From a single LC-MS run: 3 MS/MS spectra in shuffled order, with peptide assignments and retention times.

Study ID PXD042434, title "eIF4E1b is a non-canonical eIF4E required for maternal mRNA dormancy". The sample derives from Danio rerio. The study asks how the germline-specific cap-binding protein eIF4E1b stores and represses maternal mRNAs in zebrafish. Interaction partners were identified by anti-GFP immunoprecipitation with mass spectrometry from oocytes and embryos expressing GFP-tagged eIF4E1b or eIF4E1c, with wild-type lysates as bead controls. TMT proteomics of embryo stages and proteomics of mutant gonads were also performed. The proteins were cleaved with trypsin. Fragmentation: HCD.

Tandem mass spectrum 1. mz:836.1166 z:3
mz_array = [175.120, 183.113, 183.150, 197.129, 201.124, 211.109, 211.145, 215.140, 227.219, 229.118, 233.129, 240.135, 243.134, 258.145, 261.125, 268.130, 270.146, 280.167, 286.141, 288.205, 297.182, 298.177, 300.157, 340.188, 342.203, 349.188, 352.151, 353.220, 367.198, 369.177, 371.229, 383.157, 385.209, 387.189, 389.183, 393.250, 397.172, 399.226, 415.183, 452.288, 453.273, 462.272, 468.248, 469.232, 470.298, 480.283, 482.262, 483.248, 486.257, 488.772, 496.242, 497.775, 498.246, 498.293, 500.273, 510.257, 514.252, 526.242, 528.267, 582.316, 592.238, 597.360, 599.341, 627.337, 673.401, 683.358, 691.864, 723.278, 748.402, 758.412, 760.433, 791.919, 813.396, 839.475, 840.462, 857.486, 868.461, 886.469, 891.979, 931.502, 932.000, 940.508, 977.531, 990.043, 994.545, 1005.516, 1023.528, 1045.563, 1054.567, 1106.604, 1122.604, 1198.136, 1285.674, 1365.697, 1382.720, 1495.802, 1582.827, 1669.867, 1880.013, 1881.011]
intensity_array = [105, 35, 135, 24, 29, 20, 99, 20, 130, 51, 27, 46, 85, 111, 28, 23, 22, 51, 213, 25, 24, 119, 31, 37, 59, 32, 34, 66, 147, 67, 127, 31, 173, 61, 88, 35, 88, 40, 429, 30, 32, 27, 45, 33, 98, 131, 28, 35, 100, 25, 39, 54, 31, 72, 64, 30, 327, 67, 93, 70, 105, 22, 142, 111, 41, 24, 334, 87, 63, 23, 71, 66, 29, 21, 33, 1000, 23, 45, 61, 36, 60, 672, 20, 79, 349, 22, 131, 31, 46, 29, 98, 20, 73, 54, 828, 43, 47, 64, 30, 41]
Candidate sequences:
* IN[Deamidated]GLEVPISSLPYQHPSGSIQIR: near certain, 98%
Identified fragments: 175.12 [y1] | 183.15 [internal PI-CO] | 197.13 [internal VP] | 201.12 [a2] | 211.11 [b2-H2O] | 211.15 [internal PI] | 215.14 [internal LE-CO] | 229.12 [b2] | 233.13 [internal PY-CO] | 243.13 [internal LE] | 258.15 [a3] | 261.13 [internal PY] | 268.13 [b3-H2O] | 280.17 [internal PIS-H2O] | 286.14 [b3] | 288.21 [y2] | 298.18 [internal PIS] | 300.16 [internal GLE] | 342.20 [internal LEV] | 371.23 [a4] | 385.21 [internal PISS] | 389.18 [internal PYQ] | 399.23 [b4] | 415.18 [internal N[Deamidated]GLE] | 488.77 [y9-H2O²⁺] | 497.78 [y9²⁺] | 498.29 [internal PISSL] | 500.27 [a5] | 510.26 [b5-H2O] | 526.24 [internal PYQH] | 528.27 [b5] | 599.34 [a6] | 627.34 [b6] | 673.40 [y6] | 683.36 [y12-NH3²⁺] | 691.86 [y12²⁺] | 748.40 [y13²⁺] | 760.43 [y7] | 791.92 [y14²⁺] | 839.48 [y8-H2O] | 840.46 [y8-NH3] | 857.49 [y8] | 891.98 [y16²⁺] | 931.50 [y17-H2O²⁺] | 932.00 [y17-NH3²⁺] | 940.51 [y17²⁺] | 990.04 [y18²⁺] | 994.55 [y9] | 1045.56 [y19-H2O²⁺] | 1054.57 [y19²⁺] | 1106.60 [b11-H2O] | 1122.60 [y10] | 1285.67 [y11] | 1365.70 [y12-NH3] | 1382.72 [y12] | 1495.80 [y13] | 1582.83 [y14] | 1669.87 [y15] | 1880.01 [y17] | 1881.01 [y17 13C]
Elution time: 91.6 minutes

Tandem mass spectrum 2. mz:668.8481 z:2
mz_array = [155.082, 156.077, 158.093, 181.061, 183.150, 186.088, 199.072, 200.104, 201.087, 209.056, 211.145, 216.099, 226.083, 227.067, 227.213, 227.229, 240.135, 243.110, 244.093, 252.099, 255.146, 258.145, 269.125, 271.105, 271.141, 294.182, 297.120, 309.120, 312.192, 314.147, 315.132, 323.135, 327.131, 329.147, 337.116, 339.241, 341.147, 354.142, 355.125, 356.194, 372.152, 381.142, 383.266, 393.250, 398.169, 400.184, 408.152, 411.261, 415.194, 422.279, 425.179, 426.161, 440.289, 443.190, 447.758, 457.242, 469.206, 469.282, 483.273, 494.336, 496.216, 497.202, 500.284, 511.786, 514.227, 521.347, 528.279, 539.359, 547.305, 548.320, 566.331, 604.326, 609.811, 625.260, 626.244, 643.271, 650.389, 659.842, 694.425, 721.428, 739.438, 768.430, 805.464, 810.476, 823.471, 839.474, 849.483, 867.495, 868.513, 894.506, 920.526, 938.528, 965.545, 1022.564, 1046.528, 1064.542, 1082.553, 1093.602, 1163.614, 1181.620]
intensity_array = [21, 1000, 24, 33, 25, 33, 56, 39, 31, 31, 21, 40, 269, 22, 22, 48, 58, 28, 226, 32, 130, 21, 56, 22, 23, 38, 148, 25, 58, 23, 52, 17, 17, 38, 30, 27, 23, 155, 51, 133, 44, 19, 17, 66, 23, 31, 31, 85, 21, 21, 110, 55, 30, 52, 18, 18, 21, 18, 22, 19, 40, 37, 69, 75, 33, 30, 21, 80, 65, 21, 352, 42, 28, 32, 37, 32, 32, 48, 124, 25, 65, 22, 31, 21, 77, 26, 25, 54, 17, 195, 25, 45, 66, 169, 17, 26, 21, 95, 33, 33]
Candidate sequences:
* ENAGAAEKPITVH: near certain, 99%
Identified fragments: 156.08 [y1] | 158.09 [internal NA-CO] | 183.15 [internal PI-CO] | 186.09 [internal NA] | 200.10 [internal AGA] | 201.09 [internal AE] | 211.15 [internal PI] | 216.10 [a2] | 226.08 [b2-H2O] | 227.07 [b2-NH3] | 240.14 [internal EK-H2O] | 243.11 [internal NAG] | 244.09 [b2] | 255.15 [y2] | 258.15 [internal EK] | 271.14 [internal AGAA] | 294.18 [internal PIT-H2O] | 297.12 [b3-H2O] | 312.19 [internal PIT] | 314.15 [internal NAGA] | 315.13 [b3] | 329.15 [internal GAAE] | 339.24 [internal KPI] | 354.14 [b4-H2O] | 355.13 [b4-NH3] | 356.19 [y3] | 372.15 [b4] | 411.26 [internal PITV] | 415.19 [a5] | 425.18 [b5-H2O] | 426.16 [b5-NH3] | 440.29 [internal KPIT] | 443.19 [b5] | 447.76 [y8²⁺] | 469.28 [y4] | 483.27 [y9²⁺] | 496.22 [b6-H2O] | 497.20 [b6-NH3] | 511.79 [y10²⁺] | 514.23 [b6] | 547.31 [y11²⁺] | 548.32 [y5-H2O] | 566.33 [y5] | 604.33 [y12²⁺] | 625.26 [b7-H2O] | 626.24 [b7-NH3] | 643.27 [b7] | 659.84 [prec-H2O²⁺] | 694.43 [y6] | 805.46 [y7-H2O] | 823.47 [y7] | 894.51 [y8] | 965.55 [y9] | 1022.56 [y10] | 1064.54 [b11-H2O] | 1082.55 [b11] | 1093.60 [y11] | 1163.61 [b12-H2O] | 1181.62 [b12]
Elution time: 23.5 minutes

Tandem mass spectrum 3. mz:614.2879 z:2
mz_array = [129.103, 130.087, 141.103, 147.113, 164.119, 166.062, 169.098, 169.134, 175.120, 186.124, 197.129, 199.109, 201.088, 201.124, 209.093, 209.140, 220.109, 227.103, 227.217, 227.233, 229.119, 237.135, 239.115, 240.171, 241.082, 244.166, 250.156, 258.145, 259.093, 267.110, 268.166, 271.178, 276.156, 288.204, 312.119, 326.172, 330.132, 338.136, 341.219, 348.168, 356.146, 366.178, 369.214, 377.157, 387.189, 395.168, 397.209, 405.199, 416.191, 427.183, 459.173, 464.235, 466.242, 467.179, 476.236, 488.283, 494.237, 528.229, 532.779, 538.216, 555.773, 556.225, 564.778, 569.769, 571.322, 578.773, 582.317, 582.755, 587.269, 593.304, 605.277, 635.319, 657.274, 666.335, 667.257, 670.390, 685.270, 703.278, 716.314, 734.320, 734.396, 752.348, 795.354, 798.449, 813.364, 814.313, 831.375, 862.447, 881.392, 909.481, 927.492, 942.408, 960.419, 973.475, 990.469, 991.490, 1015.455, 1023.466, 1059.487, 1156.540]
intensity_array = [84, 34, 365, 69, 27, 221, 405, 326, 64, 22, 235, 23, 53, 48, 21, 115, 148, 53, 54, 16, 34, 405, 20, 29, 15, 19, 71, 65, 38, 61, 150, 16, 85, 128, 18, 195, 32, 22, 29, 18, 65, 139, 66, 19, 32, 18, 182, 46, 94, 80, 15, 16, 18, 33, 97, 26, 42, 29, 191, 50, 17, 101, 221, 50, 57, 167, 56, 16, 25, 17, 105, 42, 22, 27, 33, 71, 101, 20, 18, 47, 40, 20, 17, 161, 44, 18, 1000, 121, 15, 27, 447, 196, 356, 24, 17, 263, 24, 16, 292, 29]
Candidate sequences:
* APVEPEEAEEK: very likely, 90%
Identified fragments: 129.10 [y1-H2O] | 130.09 [y1-NH3] | 141.10 [a2] | 147.11 [y1] | 169.10 [b2] | 169.13 [internal PV-CO] | 197.13 [internal PV] | 199.11 [internal EP-CO] | 201.09 [internal EA] | 201.12 [internal VE-CO] | 209.09 [internal EP-H2O] | 227.10 [internal EP] | 229.12 [internal VE] | 240.17 [a3] | 241.08 [internal EE-H2O] | 250.16 [b3-H2O] | 258.15 [y2-H2O] | 259.09 [internal EE] | 268.17 [b3] | 276.16 [y2] | 312.12 [internal EEA-H2O] | 326.17 [internal PVE] | 330.13 [internal EEA] | 338.14 [internal EPE-H2O] | 356.15 [internal EPE] | 369.21 [a4] | 387.19 [y3-H2O] | 397.21 [b4] | 405.20 [y3] | 416.19 [y7²⁺] | 427.18 [internal PEEA] | 459.17 [internal EEAE] | 476.24 [y4] | 556.23 [internal PEEAE] | 569.77 [y10-H2O²⁺] | 578.77 [y10²⁺] | 587.27 [y5-H2O] | 605.28 [y5] | 685.27 [internal PEEAEE] | 716.31 [y6-H2O] | 734.32 [y6] | 752.35 [b7] | 813.36 [y7-H2O] | 831.38 [y7] | 942.41 [y8-H2O] | 960.42 [y8] | 1059.49 [y9] | 1156.54 [y10]
Elution time: 25.8 minutes